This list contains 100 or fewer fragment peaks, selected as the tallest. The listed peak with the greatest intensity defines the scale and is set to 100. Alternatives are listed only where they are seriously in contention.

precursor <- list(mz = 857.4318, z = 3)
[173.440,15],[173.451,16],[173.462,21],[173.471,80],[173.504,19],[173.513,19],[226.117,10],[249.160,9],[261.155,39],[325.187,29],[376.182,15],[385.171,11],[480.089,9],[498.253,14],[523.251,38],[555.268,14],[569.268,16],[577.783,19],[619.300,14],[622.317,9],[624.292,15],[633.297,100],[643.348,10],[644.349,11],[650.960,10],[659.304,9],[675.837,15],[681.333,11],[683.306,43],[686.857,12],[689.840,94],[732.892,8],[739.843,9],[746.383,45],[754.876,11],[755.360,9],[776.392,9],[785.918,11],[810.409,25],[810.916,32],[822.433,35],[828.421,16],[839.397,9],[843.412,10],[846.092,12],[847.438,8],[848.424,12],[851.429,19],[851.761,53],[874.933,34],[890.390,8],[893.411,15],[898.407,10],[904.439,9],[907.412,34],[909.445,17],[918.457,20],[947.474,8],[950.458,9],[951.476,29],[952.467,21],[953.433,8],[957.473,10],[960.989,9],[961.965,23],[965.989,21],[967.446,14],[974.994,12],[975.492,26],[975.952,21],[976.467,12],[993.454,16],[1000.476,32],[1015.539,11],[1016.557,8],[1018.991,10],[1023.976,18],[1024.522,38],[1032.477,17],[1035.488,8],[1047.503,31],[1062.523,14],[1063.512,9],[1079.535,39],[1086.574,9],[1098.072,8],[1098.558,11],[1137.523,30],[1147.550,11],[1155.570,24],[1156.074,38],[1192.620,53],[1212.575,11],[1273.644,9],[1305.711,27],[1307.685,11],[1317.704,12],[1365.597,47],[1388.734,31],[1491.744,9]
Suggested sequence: SNIDRLEGDHQLLQESLVFDNK
Match confidence: 99%
Runners-up: none in contention
Modified residues: none
Formula: C110H176N32O39
Calculated monoisotopic mass: 2569.2772 Da
Intensity explained: 52%
Cleavages seen: 13 of 21
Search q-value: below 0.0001
Assigned peaks: y_2 at 261.155 | y_3 at 376.182 | y_4 at 523.251 | b_10++ at 569.268 | y_5 at 622.317 | b_11-H2O++ at 624.292 | b_11++ at 633.297 | y_11-H2O++ at 644.349 | b_12-NH3++ at 681.333 | b_12++ at 689.840 | b_13++ at 746.383 | y_13++ at 785.918 | b_14++ at 810.409 | b_14++ M+1 at 810.916 | y_7 at 822.433 | b_7 at 828.421 | p-H2O+++ at 851.429 | p-NH3+++ at 851.761 | b_15++ at 874.933 | b_16-H2O++ at 909.445 | b_16++ at 918.457 | y_8 at 951.476 | b_17-H2O++ at 965.989 | b_17++ at 974.994 | b_17++ M+1 at 975.492 | b_9 at 1000.476 | b_18++ at 1024.522 | y_9-NH3 at 1062.523 | y_9 at 1079.535 | b_19++ at 1098.072 | b_10 at 1137.523 | b_20++ at 1155.570 | b_20++ M+1 at 1156.074 | y_10 at 1192.620 | y_11 at 1305.711 | b_13 at 1491.744

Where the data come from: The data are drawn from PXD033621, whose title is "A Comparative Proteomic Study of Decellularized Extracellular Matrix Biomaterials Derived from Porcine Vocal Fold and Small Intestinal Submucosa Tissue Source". The sample material stems from Sus scrofa. Experimental condition: material: vocal fold; treatment: native (not decellularized). Enzyme used for proteolysis: trypsin. The instrument used was Orbitrap Fusion.